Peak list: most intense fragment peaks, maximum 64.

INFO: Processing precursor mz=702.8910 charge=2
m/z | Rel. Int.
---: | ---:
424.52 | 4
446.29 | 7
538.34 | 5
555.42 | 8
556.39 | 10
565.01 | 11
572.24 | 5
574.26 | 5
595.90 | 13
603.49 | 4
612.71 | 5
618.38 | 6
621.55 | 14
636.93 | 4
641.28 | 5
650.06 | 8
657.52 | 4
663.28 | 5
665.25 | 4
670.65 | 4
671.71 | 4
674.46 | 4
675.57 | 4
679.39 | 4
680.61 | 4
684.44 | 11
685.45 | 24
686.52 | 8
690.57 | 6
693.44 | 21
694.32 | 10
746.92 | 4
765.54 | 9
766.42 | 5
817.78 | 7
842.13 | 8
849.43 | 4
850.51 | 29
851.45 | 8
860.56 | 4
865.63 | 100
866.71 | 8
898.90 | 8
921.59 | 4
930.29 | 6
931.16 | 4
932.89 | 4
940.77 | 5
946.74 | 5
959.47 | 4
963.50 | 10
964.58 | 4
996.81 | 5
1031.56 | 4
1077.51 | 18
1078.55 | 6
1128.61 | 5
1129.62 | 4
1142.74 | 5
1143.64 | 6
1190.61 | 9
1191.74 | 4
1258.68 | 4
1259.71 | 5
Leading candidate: TLLNLFEQAEVK
Reliability: 0.99
Modified residues: none | Theoretical neutral mass: 1403.7660 Da | Error: +1.0 ppm | Matched intensity: 34% | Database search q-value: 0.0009 | Neutral mass: 1403.767 Da
Peaks accounted for: y4 at 446.29, b5-NH3 at 538.34, b5 at 555.42, y5-H2O at 556.39, y5 at 574.26, y10++ at 595.90, a6 at 674.46, b6-H2O at 684.44, b6-NH3 or y6-H2O at 685.45, y7 at 850.51, y7 isotope at 851.45, b8 at 959.47, y8 at 963.50, y8 isotope at 964.58, y9 at 1077.51, y9 isotope at 1078.55, y10 at 1190.61, y10 isotope at 1191.74, b11 at 1258.68

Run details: The study's record names Bathymodiolus thermophilus and Bathymodiolus azoricus. Conditions of this sample: material: gill tissue. Digestion of the proteins employed trypsin. Fragment m/z values are accurate only to about 0.5.